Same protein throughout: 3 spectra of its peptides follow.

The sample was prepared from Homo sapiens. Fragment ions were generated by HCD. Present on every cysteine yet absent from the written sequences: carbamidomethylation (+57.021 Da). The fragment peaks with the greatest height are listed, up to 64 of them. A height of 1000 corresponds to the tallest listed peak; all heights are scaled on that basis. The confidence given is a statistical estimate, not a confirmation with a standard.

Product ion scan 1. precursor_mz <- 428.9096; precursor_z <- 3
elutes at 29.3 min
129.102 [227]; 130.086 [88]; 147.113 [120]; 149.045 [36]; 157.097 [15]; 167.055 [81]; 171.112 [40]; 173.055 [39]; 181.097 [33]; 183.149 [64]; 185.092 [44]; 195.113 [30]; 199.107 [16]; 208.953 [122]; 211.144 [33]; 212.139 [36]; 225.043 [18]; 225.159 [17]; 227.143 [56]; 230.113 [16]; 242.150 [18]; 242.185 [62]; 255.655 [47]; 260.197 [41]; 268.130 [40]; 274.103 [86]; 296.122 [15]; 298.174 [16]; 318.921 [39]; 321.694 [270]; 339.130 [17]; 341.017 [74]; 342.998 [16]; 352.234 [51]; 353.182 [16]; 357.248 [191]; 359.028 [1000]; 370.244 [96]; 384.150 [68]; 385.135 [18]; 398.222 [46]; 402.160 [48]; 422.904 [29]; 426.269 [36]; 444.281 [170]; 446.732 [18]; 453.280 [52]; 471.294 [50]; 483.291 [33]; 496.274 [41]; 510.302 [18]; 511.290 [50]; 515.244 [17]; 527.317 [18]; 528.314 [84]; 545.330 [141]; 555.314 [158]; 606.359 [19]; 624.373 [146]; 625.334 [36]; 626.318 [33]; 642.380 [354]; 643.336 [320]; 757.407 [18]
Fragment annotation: 147.113 is y1; 260.197 is y2; 357.248 is y3; 444.281 is y4; 545.330 is y5; 642.380 is y6; 321.694 is y6^2; 757.407 is y7; 242.185 is b2; 370.244 is b3; 471.294 is b4; 528.314 is b5; 643.336 is b6; 129.102 is y1-H2O; 130.086 is y1-NH3; 426.269 is y4-H2O; 527.317 is y5-H2O; 624.373 is y6-H2O; 225.159 is b2-NH3; 352.234 is b3-H2O; 453.280 is b4-H2O; 227.143 is b4-H2O^2; 510.302 is b5-H2O; 511.290 is b5-NH3; 255.655 is b5-H2O^2; 625.334 is b6-H2O; 626.318 is b6-NH3; 422.904 is parent-H2O^3; 157.097 is int. SP-CO; 171.112 is int. PT-CO; 173.055 is int. GD; 181.097 is int. PT-H2O; 183.149 is int. PI-CO; 185.092 is int. SP; 199.107 is int. PT; 211.144 is int. PI; 230.113 is int. QT; 242.150 is int. LQ; 274.103 is int. TGD; 298.174 is int. SPI; 402.160 is int. QTGD; 496.274 is int. PTSPI
Ranking:
1. KLQTGDPTSPIK: secure, 99%

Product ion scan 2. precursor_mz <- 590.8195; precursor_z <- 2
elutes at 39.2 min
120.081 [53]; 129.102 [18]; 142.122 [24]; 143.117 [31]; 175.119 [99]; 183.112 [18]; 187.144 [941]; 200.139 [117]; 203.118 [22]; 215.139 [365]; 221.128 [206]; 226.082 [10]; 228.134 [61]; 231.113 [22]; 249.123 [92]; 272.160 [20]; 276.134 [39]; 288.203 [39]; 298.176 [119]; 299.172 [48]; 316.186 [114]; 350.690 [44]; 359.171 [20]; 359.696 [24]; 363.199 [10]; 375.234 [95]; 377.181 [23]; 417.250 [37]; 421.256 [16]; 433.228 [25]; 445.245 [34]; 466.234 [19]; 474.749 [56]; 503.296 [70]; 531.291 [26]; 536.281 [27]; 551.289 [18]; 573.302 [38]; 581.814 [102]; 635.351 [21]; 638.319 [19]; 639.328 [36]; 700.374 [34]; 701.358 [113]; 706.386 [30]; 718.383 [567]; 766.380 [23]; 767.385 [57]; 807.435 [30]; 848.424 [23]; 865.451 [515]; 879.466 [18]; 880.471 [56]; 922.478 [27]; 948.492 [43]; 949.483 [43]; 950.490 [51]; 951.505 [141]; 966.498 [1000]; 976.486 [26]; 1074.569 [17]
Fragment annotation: 175.119 is y1; 288.203 is y2; 375.234 is y3; 503.296 is y4; 718.383 is y6; 359.696 is y6^2; 865.451 is y7; 433.228 is y7^2; 966.498 is y8; 215.139 is b2; 316.186 is b3; 700.374 is y6-H2O; 701.358 is y6-NH3; 350.690 is y6-H2O^2; 848.424 is y7-NH3; 948.492 is y8-H2O; 474.749 is y8-H2O^2; 531.291 is y9-H2O^2; 298.176 is b3-H2O; 445.245 is b4-H2O; 573.302 is b5-H2O; 187.144 is a2; 581.814 is parent-H2O^2; 221.128 is int. TF-CO; 231.113 is int. TF-H2O; 249.123 is int. TF; 276.134 is int. FQ; 359.171 is int. TFQ-H2O; 377.181 is int. TFQ; 120.081 is Imm-F
Ranking:
1. TLTFQSQSLR: secure, 99%

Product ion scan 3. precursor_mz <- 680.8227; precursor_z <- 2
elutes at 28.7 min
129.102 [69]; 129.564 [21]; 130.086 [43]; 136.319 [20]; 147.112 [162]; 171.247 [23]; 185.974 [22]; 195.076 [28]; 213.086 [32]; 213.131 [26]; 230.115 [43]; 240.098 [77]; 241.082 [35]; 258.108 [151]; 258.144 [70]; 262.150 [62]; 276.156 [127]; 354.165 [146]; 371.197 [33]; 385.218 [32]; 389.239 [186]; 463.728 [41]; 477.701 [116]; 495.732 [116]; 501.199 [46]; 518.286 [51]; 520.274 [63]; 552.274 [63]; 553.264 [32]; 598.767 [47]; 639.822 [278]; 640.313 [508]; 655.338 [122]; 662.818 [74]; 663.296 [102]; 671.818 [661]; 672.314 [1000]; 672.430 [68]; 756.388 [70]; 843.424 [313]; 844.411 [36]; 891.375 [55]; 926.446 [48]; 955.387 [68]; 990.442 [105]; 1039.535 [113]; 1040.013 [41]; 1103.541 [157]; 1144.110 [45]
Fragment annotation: 147.112 is y1; 276.156 is y2; 389.239 is y3; 518.286 is y4; 655.338 is y5; 756.388 is y6; 843.424 is y7; 495.732 is y8^2; 1103.541 is y9; 552.274 is y9^2; 258.108 is b2; 371.197 is b3; 129.102 is y1-H2O; 130.086 is y1-NH3; 258.144 is y2-H2O; 1039.535 is y9-CH4SO; 520.274 is y9-CH4SO^2; 240.098 is b2-H2O; 241.082 is b2-NH3; 354.165 is b3-NH3; 501.199 is b4-NH3; 955.387 is b8-NH3; 477.701 is b8-H2O^2; 598.767 is b10-H2O^2; 230.115 is a2; 671.818 is parent-H2O^2; 672.314 is parent-NH3^2
Ranking:
1. QELM[Oxidation]STHELEK: secure, 99%

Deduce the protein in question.
Microtubule-associated tumor suppressor candidate 2 (MTUS2, Q5JR59).

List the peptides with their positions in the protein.
QELMSTHELEK (1168-1178), TLTFQSQSLR (1198-1207), KLQTGDPTSPIK (1332-1343).

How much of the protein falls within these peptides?
33 of its 1369 residues (2%).